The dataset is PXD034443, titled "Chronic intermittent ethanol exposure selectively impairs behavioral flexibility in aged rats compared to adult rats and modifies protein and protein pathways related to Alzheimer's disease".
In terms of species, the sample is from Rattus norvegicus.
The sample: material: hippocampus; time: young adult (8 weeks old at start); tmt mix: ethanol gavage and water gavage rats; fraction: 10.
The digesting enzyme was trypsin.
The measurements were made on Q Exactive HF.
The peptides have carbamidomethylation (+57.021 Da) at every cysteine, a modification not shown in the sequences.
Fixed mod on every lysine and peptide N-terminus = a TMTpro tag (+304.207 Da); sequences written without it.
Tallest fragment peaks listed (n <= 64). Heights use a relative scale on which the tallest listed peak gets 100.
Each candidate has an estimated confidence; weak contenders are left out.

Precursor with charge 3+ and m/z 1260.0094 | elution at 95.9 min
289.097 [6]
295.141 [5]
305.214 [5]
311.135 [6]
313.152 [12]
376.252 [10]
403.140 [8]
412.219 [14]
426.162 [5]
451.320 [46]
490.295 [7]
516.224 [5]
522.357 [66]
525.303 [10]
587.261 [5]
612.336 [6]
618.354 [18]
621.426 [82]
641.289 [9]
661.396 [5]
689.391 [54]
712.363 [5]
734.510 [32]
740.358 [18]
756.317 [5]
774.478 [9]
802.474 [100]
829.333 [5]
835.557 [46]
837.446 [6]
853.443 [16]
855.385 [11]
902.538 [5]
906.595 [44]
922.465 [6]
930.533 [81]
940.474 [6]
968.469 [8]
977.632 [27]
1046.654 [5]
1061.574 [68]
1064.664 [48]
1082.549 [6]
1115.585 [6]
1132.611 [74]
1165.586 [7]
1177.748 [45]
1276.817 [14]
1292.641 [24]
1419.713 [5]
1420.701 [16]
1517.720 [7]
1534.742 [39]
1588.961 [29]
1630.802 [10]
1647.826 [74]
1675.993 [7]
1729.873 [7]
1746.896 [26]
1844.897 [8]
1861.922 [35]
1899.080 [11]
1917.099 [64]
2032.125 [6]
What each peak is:
802.474,b5
621.426,y3
930.533,b6
1132.611,b8
1647.826,b12
1061.574,b7
522.357,y2
1917.099,y17
689.391,b4
1064.664,y8
451.320,y1
835.557,y5
1177.748,y9
906.595,y6
1534.742,b11
1861.922,b14
734.510,y4
1588.961,y13
977.632,y7
1746.896,b13
1292.641,b9
618.354,b3
1420.701,b10
1276.817,y10
412.219,internal-PSQV
313.152,internal-PSQ
1899.080,y17-H2O
525.303,internal-PSQVL
1630.802,b12-NH3
376.252,b1
774.478,a5
403.140,internal-CQN
1844.897,b14-NH3
1517.720,b11-NH3
1675.993,y14
1729.873,b13-NH3
490.295,b2
289.097,internal-CQ
2032.125,y18
612.336,internal-PSQVLS
1115.585,b8-NH3
516.224,internal-CQNL
661.396,a4
902.538,a6
305.214,whole tag
295.141,internal-PSQ-H2O
1046.654,y8-H2O
Assignment: ANQAIQMACQNLVDPGSSPSQVLSAATIVAK [99%]
Modifications: only the fixed ones
Chemical formula: C149[13C]14H275N41[15N]4O52S2
Calculated mass: 3777.0050 Da